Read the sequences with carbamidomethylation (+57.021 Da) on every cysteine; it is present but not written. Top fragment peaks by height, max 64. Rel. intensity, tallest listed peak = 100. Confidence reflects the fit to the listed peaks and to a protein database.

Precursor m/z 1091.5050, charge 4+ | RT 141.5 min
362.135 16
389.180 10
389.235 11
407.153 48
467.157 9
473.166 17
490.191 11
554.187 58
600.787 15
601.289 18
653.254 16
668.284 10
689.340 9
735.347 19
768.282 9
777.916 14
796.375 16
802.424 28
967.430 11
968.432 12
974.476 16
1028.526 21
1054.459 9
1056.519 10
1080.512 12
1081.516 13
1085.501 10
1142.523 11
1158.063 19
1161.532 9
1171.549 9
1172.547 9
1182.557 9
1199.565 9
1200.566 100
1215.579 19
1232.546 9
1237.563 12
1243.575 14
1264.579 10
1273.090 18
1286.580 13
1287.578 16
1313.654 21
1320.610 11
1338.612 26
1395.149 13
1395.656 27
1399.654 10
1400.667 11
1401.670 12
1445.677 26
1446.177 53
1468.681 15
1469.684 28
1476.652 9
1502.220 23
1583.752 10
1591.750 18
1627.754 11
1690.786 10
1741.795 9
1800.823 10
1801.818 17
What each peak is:
mz,ion
389.235,y3
689.340,y6
802.424,y7
974.476,y9
1200.566,y11
600.787,y11(2+)
1313.654,y12
777.916,y14(2+)
1028.526,y18(2+)
1158.063,y21(2+)
1215.579,y22(2+)
1273.090,y23(2+)
1338.612,y24(2+)
1395.149,y25(2+)
1445.677,y26(2+)
1502.220,y27(2+)
1583.752,y28(2+)
1741.795,y31(2+)
1161.532,y31(3+)
1237.563,y33(3+)
407.153,b3
554.187,b4
653.254,b5
768.282,b6
1085.501,y10-18
1182.557,y11-18
1264.579,y23-17(2+)
490.191,b4-64
362.135,int(M[+15.9949]VD)
601.289,y11(2+)+i
1395.656,y25(2+)+i
1446.177,y26(2+)+i
First choice: DYQM[+15.9949]VDINDSYLTLMDDSGDTREDLKLPEGDLGQDIEK
Est. probability: 0.90
Alternatives: nothing close
Modified residues: oxidation on M4; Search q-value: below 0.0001; Taxon: Sparus aurata; Neutral mass: 4361.991 Da; Order taken from the database: D1-Q3, N8-S10, S18-D20, T21-D24, L25-K26, P28-E29, G30-D31, G33-D35, I36-K38
Likely interfering peptide: NLSEVDRELDDLQEGSPQYLDALDEYNK (3+), giving y5 668.284, y8 967.430, b9 1056.519, y9 1080.512, b10 1171.549, y10 1243.575, b11 1286.580, b12 1399.654, y12 1468.681, b16 1800.823

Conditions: This sample is of Sparus aurata origin. Conditions of this sample: material: skin mucus; treatment: hypoxia. Protease: trypsin. Which instrument? Q Exactive.